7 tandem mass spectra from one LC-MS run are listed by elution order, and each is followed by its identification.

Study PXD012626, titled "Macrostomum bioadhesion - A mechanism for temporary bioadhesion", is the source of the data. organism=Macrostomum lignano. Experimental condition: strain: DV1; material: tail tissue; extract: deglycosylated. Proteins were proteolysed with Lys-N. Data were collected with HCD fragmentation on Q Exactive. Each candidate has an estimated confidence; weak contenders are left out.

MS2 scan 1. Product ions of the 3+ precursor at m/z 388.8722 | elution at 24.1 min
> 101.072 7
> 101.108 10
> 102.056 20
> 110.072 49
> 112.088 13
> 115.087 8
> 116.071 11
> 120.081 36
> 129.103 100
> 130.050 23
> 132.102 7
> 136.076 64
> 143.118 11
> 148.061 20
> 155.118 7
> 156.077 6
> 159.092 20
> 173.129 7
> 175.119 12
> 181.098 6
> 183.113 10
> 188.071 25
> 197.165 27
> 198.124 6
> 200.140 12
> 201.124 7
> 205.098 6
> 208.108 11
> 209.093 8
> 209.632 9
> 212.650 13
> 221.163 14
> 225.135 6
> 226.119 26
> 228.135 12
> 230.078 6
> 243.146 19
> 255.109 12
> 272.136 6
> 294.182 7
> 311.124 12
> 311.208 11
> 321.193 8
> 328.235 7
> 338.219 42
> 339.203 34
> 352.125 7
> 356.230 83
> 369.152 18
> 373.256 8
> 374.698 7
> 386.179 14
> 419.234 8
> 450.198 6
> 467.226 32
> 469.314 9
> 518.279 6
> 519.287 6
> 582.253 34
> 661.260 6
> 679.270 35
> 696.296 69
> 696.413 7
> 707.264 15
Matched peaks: y1 148.061; y2 311.124; y3 467.226; y4 582.253; y5 696.296; b2 243.146; b3 356.230; b4 469.314; y1-H2O 130.050; y3-NH3 450.198; y5-NH3 679.270; b2-H2O 225.135; b2-NH3 226.119; b3-H2O 338.219; b3-NH3 339.203; b7-NH3^2+ 419.234; a1 101.108; a3 328.235; int(NL-CO) 200.140; int(NL) 228.135; int(ND) 230.078; int(DR) 272.136; int(NDR) 386.179; Imm-E 102.056; Imm-R-NH3 112.088; Imm-Y 136.076
Match: KNLINDRYE
Confidence in the match: secure
Elemental formula: C50H81N15O17 | Explained intensity: 54% | Precursor neutral mass: 1163.595 Da

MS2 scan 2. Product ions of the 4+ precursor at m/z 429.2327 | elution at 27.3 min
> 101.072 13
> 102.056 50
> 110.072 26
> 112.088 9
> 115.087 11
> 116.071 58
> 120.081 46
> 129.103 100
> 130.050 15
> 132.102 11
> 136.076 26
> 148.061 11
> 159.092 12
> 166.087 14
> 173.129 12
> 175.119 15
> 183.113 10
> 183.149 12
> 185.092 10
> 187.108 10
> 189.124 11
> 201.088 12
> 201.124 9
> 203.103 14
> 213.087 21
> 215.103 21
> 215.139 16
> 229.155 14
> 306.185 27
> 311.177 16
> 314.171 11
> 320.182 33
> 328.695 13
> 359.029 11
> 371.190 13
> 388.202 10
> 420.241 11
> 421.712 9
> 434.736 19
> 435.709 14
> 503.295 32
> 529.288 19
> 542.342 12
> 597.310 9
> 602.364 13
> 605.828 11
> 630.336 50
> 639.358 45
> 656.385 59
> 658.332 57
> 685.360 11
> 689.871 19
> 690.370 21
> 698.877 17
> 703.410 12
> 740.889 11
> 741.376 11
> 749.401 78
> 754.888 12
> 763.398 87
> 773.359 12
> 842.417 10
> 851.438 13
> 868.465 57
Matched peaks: y2 189.124; b5 542.342; b6 656.385; b6^2+ 328.695; b8 868.465; b8^2+ 434.736; b10^2+ 605.828; b12^2+ 698.877; b13^2+ 763.398; b6-NH3 639.358; b6-NH3^2+ 320.182; b8-NH3 851.438; b10-NH3^2+ 597.310; b12-H2O^2+ 689.871; b12-NH3^2+ 690.370; b13-NH3^2+ 754.888; int(WRVS) 529.288; Imm-E 102.056; Imm-R-NH3 112.088; Imm-W 159.092
Match: KVRASNPDWRVSEVA
Confidence in the match: probable
Elemental formula: C74H120N24O23 | Explained intensity: 36% | Precursor neutral mass: 1712.902 Da

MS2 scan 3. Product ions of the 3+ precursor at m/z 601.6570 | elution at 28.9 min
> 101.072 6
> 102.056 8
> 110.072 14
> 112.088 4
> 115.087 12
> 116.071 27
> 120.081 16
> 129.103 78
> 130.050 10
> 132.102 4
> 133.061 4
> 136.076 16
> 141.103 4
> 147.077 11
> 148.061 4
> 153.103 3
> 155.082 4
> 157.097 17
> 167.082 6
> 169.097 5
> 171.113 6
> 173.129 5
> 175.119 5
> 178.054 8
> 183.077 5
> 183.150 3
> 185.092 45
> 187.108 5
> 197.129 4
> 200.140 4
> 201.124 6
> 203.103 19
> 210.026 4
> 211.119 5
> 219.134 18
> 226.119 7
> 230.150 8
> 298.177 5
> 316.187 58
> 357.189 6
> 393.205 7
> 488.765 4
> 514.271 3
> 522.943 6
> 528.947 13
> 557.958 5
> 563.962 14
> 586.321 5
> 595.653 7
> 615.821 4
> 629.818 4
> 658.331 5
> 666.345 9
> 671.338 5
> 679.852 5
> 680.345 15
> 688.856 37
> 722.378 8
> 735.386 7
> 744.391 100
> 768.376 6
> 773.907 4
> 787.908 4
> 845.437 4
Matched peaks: y1 132.102; y2 219.134; y3 316.187; b1 130.050; b3 357.189; b8^2+ 393.205; b12^2+ 629.818; b13^2+ 680.345; b14^2+ 744.391; y2-H2O 201.124; y3-H2O 298.177; b2-H2O 183.077; b8-NH3 768.376; b13-H2O^2+ 671.338; b14-H2O^2+ 735.386; a1 102.056; precursor-H2O^3+ 595.653; Imm-Q 101.072; Imm-R-NH3 112.088; Imm-F 120.081
Match: [Acetyl]-SARGGGTRPQFTTKPSI
Confidence in the match: secure
Elemental formula: C77H127N25O25 | Explained intensity: 39% | Precursor neutral mass: 1801.949 Da

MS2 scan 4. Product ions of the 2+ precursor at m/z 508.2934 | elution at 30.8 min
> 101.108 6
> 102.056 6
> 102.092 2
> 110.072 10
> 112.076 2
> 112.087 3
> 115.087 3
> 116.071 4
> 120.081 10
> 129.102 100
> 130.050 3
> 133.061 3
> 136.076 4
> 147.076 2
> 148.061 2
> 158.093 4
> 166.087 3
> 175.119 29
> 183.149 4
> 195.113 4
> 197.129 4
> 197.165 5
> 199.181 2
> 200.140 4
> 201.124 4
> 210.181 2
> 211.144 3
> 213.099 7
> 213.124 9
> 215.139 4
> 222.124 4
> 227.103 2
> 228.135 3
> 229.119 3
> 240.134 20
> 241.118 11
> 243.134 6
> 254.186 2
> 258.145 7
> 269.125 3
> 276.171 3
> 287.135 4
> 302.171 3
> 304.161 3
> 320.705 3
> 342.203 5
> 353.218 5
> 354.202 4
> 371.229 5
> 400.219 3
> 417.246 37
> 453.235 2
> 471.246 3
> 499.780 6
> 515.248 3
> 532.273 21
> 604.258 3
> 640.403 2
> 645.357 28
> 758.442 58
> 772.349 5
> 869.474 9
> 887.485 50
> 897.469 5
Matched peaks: y1 175.119; y2 304.161; y3 417.246; y4 532.273; y5 645.357; y6 758.442; y7 887.485; b2 258.145; b3 371.229; y1-NH3 158.093; y2-NH3 287.135; y3-NH3 400.219; y4-NH3 515.248; y7-H2O 869.474; b2-H2O 240.134; b2-NH3 241.118; b3-H2O 353.218; b3-NH3 354.202; a1 101.108; precursor-NH3^2+ 499.780; int(LD-CO) 201.124; int(EL-CO) 215.139; int(LD) 229.119; int(EL) 243.134; int(LLD) 342.203; int(ELLD) 471.246; Imm-E 102.056; Imm-R-NH3 112.087
Match: KELLDLER
Confidence in the match: secure
Elemental formula: C44H78N12O15 | Explained intensity: 60% | Precursor neutral mass: 1014.572 Da
Likely also present: KSGEDSPALPIKPVS, charge 3, m/z 508.95; its peaks: y3 302.171; b6 604.258; y6 640.403; b8 772.349

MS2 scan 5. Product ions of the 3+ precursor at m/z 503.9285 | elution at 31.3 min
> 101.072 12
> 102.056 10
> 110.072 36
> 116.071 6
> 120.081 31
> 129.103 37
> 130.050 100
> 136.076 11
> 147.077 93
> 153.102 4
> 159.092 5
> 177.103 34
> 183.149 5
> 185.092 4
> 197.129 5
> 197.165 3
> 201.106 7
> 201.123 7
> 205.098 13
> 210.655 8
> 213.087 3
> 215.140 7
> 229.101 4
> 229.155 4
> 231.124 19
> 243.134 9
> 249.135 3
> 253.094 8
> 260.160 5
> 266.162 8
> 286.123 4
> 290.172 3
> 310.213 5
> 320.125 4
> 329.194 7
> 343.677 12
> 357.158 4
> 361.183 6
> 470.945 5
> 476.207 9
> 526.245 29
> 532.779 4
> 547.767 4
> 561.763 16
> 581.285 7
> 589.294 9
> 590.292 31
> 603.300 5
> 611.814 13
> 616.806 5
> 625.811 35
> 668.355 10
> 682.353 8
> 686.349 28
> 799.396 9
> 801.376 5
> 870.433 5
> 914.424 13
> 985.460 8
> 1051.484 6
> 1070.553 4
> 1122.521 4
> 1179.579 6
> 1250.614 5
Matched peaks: y1 147.077; y2 260.160; b2 266.162; b9^2+ 532.779; b10 1179.579; b10^2+ 590.292; b11 1250.614; b11^2+ 625.811; b12^2+ 682.353; y1-NH3 130.050; y2-NH3 243.134; b2-NH3 249.135; b10-H2O^2+ 581.285; b11-H2O^2+ 616.806; int(HD) 253.094; Imm-Q 101.072; Imm-E 102.056; Imm-H 110.072
Match: KHDGLERDLDALQ
Confidence in the match: probable
Elemental formula: C63H104N20O23 | Explained intensity: 46% | Precursor neutral mass: 1508.764 Da

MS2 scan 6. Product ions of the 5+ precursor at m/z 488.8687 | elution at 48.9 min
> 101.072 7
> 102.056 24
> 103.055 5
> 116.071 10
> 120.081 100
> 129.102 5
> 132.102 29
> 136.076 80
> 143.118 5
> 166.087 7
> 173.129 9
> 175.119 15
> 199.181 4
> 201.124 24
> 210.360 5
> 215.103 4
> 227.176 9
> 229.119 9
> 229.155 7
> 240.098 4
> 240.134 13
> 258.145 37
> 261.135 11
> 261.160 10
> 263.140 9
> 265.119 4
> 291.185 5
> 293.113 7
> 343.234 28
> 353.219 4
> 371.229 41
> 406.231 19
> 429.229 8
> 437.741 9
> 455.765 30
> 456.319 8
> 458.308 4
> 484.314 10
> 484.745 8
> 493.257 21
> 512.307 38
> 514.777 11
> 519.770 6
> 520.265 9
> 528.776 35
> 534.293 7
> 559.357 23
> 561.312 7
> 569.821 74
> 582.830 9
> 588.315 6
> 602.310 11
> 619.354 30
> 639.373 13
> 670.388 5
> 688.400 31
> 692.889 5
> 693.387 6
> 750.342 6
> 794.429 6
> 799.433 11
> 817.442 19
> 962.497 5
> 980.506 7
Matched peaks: y1 175.119; y4^2+ 291.185; y6^2+ 406.231; y7^2+ 455.765; y8^2+ 512.307; y9^2+ 569.821; y10^2+ 619.354; y11^2+ 692.889; b7^2+ 429.229; b8^2+ 493.257; b9^2+ 528.776; b10^2+ 602.310; y5-NH3 693.387; y6-NH3 794.429; y9-NH3^2+ 561.312; b8-NH3^2+ 484.745; b9-H2O^2+ 519.770; b9-NH3^2+ 520.265; int(VT-CO) 173.129; int(VT) 201.124; int(VD) 215.103; int(VE) 229.119; Imm-Q 101.072; Imm-E 102.056; Imm-F 120.081
Match: KTRENVEQAFVDLVTEIHRR
Confidence in the match: secure
Elemental formula: C105H174N34O33 | Explained intensity: 50% | Precursor neutral mass: 2439.307 Da

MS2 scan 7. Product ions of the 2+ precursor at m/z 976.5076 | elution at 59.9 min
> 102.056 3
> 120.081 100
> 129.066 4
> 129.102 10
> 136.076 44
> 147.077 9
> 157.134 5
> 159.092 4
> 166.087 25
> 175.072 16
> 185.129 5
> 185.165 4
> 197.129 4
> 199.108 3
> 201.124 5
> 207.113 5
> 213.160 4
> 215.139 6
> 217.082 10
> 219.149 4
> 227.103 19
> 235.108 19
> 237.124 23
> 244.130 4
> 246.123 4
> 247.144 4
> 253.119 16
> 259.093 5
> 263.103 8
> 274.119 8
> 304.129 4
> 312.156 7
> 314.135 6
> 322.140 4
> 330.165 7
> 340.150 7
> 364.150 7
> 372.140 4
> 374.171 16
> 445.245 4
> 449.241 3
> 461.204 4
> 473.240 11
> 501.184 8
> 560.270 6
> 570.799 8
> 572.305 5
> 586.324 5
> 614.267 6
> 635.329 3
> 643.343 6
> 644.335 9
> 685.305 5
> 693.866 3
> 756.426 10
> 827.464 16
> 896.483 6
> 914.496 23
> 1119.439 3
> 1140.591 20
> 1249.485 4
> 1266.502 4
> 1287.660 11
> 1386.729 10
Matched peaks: y2 237.124; b5 572.305; b6 643.343; b7 756.426; b8 827.464; b9 914.496; b11 1140.591; b11^2+ 570.799; b12 1287.660; b12^2+ 644.335; b13 1386.729; b13^2+ 693.866; b2-NH3 199.108; b9-H2O 896.483; b9-NH3^2+ 449.241; b12-H2O^2+ 635.329; int(AL-CO) 157.134; int(AL) 185.129; int(VI-CO) 185.165; int(IT-H2O) 197.129; int(SL) 201.124; int(VI) 213.160; int(IT) 215.139; int(TD) 217.082; int(FV-CO) 219.149; int(PE) 227.103; int(DF-CO) 235.108; int(FV) 247.144; int(DF) 263.103; int(ITD-H2O) 312.156; int(SPE) 314.135; int(ITD) 330.165; int(TDF) 364.150; int(PEF) 374.171; int(SPEF) 461.204; int(PEFV) 473.240; int(PEFVI) 586.324; Imm-E 102.056; Imm-F 120.081
Match: KSLQDALASPEFVITDFA
Confidence in the match: secure
Elemental formula: C89H138N20O29 | Explained intensity: 67% | Precursor neutral mass: 1951.001 Da